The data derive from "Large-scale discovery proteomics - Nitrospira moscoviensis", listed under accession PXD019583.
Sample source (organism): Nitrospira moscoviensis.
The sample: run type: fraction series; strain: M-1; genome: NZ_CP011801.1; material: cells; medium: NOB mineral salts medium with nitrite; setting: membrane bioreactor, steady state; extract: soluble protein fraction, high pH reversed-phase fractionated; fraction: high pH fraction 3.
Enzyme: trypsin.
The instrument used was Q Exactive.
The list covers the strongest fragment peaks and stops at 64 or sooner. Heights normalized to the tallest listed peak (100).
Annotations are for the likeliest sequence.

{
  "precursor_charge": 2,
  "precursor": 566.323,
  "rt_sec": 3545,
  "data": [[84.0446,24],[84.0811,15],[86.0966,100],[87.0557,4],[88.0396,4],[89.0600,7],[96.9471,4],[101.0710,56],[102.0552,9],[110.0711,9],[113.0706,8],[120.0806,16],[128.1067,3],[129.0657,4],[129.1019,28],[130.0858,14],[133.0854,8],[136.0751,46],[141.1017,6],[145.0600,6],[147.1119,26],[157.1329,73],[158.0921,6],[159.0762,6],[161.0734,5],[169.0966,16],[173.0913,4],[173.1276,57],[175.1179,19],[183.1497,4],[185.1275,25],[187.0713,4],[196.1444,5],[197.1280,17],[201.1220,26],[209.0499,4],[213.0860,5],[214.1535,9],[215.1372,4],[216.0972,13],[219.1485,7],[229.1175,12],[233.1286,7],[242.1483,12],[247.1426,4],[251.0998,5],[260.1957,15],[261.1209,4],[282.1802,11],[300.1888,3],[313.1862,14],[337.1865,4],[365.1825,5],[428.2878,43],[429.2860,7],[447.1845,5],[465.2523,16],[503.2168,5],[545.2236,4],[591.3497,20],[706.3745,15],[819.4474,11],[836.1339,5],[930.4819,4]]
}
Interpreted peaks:
84.0446 immonium Q-NH3
84.0811 immonium K-NH3
86.0966 immonium L/I
88.0396 immonium D
101.0710 immonium Q
129.1019 y1-H2O+
130.0858 y1-NH3+
136.0751 immonium Y
141.1017 int PA-CO
147.1119 y1+
157.1329 a2+
169.0966 int PA
185.1275 b2+
201.1220 int ID-CO
214.1535 int LQ-CO
229.1175 int ID
233.1286 int YP-CO
242.1483 int LQ
260.1957 y2+
261.1209 int YP
282.1802 int PAL
313.1862 b3+
428.2878 y4+
447.1845 int DYPA
465.2523 y8-H2O++
591.3497 y5+
706.3745 y6+
819.4474 y7+
930.4819 y8-NH3+
Assignment: ALQIDYPALK (99%)
Modified residues: none | Chemical formula: C53H86N12O15 | Calculated monoisotopic mass: 1130.6336 Da | Share of listed intensity explained: 70% | Backbone bonds with an ion: 7 of 9 | From protein: YokE-like PH domain-containing protein (NITMOv2_0928, A0A0K2G9U2) | Position in protein: 28-37 | Species: Nitrospira moscoviensis | Measured neutral mass: 1130.631 Da | Order taken from the database: A1-L2, P7-A8